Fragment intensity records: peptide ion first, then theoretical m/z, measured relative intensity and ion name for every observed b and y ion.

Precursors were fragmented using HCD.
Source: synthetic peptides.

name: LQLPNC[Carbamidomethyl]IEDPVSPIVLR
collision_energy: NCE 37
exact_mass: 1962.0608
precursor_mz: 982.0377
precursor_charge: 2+
Mz: [1608.841, 1511.789, 1397.746, 1237.715, 1124.631, 995.588, 880.561, 783.509, 684.440, 597.408, 387.271, 355.234, 288.203, 242.150, 175.119]
h: [9, 2, 4, 6, 15, 10, 100, 2, 10, 13, 3, 4, 4, 42, 9]
label: ["y14", "y13", "y12", "y11", "y10", "y9", "y8", "y7", "y6", "y5", "y3", "b3", "y2", "b2", "y1"]

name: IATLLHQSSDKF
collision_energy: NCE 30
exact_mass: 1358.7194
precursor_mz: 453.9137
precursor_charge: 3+
Mz: [1175.605, 1074.558, 961.474, 848.390, 711.331, 623.825, 597.828, 588.306, 583.272, 537.783, 496.240, 481.241, 424.698, 409.208, 294.181, 286.176, 185.128, 166.086]
h: [2, 6, 26, 57, 26, 100, 2, 95, 27, 25, 8, 45, 47, 8, 37, 16, 80, 83]
label: ["y10", "y9", "y8", "y7", "y6", "y11(2+)", "b11(2+)", "y10(2+)", "y5", "y9(2+)", "y4", "y8(2+)", "y7(2+)", "y3", "y2", "b3", "b2", "y1"]

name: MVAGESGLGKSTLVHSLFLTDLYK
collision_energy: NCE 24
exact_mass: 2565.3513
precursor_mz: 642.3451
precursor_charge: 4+
Mz: [1099.603, 911.509, 899.487, 812.444, 779.421, 755.742, 736.735, 693.721, 643.349, 639.335, 618.835, 302.153, 231.116, 147.113]
h: [3, 1, 3, 19, 100, 12, 1, 3, 56, 1, 3, 3, 20, 1]
label: ["y9", "y16(2+)", "y7", "y23(3+)", "y22(3+)", "y21(3+)", "y20(3+)", "y19(3+)", "b19(3+)", "y5", "y10(2+)", "b3", "b2", "y1"]

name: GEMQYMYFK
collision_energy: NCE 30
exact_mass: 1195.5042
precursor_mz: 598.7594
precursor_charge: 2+
Mz: [1010.447, 879.407, 751.348, 609.234, 588.285, 505.727, 457.245, 446.170, 440.207, 318.112, 294.181, 187.071, 147.113]
h: [63, 71, 100, 5, 36, 11, 43, 4, 2, 10, 38, 52, 27]
label: ["y7", "y6", "y5", "b5", "y4", "y7(2+)", "y3", "b4", "y6(2+)", "b3", "y2", "b2", "y1"]

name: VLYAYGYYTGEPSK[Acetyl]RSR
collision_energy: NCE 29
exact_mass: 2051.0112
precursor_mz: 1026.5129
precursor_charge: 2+
Mz: [1059.554, 976.979, 920.437, 838.905, 830.408, 803.386, 772.442, 693.344, 447.260, 376.223, 262.151, 213.160, 175.119]
h: [8, 9, 39, 9, 24, 8, 100, 13, 30, 57, 14, 44, 12]
label: ["y9", "y16(2+)", "y15(2+)", "y14(2+)", "b7", "y13(2+)", "y6", "y11(2+)", "b4", "b3", "y2", "b2", "y1"]